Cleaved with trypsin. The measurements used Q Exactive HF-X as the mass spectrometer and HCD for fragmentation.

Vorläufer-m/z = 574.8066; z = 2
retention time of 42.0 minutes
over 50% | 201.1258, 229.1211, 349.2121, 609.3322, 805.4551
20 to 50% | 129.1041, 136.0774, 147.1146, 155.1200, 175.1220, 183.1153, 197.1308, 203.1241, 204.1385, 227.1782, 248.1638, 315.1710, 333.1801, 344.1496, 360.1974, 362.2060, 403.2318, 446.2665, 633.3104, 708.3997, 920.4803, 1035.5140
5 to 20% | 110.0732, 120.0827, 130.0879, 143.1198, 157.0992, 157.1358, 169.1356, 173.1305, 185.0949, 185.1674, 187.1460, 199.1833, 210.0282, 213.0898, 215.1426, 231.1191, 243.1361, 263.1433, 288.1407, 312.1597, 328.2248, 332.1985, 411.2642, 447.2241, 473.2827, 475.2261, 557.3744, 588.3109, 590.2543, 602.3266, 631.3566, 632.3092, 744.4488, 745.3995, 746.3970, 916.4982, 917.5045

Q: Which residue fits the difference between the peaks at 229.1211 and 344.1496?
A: Spacing 115.0285 -> aspartate (D), residue mass 115.0269.

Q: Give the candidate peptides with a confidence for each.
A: LDDPVYIEGK
Confidence: 90%

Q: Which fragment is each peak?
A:
129.1041	y1-18
130.0879	y1-17
136.0774	Y immonium
147.1146	y1
169.1356	PV-28 internal
185.0949	DP-28 internal
197.1308	PV internal
201.1258	a2
204.1385	y2
213.0898	DP internal
215.1426	IE-28 internal
229.1211	b2
243.1361	IE internal
263.1433	VY internal
312.1597	DPV internal
315.1710	y3-18
333.1801	y3
344.1496	b3
360.1974	PVY internal
403.2318	y7^2
446.2665	y4
473.2827	PVYI internal
475.2261	DPVY internal
602.3266	PVYIE internal
609.3322	y5
708.3997	y6
805.4551	y7
920.4803	y8
1035.5140	y9